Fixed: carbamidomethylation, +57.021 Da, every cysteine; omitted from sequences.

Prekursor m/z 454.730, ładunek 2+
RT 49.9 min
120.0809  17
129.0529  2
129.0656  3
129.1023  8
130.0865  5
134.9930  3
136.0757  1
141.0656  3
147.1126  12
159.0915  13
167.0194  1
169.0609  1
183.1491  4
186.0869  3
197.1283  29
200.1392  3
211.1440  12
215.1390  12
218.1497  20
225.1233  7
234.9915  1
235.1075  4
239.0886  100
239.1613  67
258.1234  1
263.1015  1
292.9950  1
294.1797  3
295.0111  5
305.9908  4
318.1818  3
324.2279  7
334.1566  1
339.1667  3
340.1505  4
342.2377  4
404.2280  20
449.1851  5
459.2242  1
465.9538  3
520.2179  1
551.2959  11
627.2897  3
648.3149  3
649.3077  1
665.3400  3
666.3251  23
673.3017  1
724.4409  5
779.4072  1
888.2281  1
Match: ELN[Deamidated]FWAK
Confidence in the match: 0.99
Modifications: deamidation on N3
Chemical formula: C44H61N9O12
Calculated monoisotopic mass: 907.4440 Da
Matched intensity: 35%
Source protein: Mitochondrial disaggregase (CLPB, Q9H078)
Location: 583-589
Species: Homo sapiens
Order not shown by the fragments: none
Annotated peaks: 147.1126 y1 | 218.1497 y2 | 404.2280 y3 | 551.2959 y4 | 666.3251 y5 | 779.4072 y6 | 129.1023 y1-H2O | 130.0865 y1-NH3 | 200.1392 y2-H2O | 225.1233 b2-H2O | 340.1505 b3-H2O | 673.3017 b5-H2O | 215.1390 a2 | 520.2179 int(N[Deamidated]FWA) | 120.0809 Imm-F | 159.0915 Imm-W

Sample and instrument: The sample comes from Homo sapiens. Proteins were subjected to digestion with trypsin. The fragmentation method was HCD.